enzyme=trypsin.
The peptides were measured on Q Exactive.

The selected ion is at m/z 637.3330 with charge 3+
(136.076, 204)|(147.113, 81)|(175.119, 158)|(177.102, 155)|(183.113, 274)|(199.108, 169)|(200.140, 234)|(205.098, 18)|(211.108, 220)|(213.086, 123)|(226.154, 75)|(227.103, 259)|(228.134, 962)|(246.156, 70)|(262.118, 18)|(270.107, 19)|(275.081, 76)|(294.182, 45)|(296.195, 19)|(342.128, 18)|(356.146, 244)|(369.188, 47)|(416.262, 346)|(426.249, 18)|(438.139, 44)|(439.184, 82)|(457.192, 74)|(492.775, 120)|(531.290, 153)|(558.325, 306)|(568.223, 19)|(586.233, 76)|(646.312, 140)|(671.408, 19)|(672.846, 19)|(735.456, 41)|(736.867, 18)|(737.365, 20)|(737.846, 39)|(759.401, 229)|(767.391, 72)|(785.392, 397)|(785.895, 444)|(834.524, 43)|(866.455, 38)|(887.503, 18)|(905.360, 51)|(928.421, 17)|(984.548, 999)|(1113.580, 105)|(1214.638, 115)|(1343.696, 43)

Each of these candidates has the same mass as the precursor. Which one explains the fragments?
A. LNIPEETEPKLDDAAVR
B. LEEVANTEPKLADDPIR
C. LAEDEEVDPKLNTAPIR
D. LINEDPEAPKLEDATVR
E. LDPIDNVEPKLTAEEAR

Best fit: A
Count of matched b and y ions: 12 for A, 1 for B, 1 for C, 2 for D and 3 for E.

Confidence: 0.99
Labelled peaks:
  984.548 y9
  228.134 b2
  785.895 y14++ iso1
  785.392 y14++
  416.262 y4
  227.103 internal PE
  356.146 internal PEE
  200.140 a2
  759.401 y7
  211.108 b2-NH3
  199.108 internal PE-CO
  175.119 y1
  531.290 y5
  646.312 y6
  492.775 y9++
  1214.638 y11
  586.233 internal PEETE
  226.154 internal PK
  457.192 internal PEET
  737.365 y13++ iso1
  887.503 y8
  736.867 y13++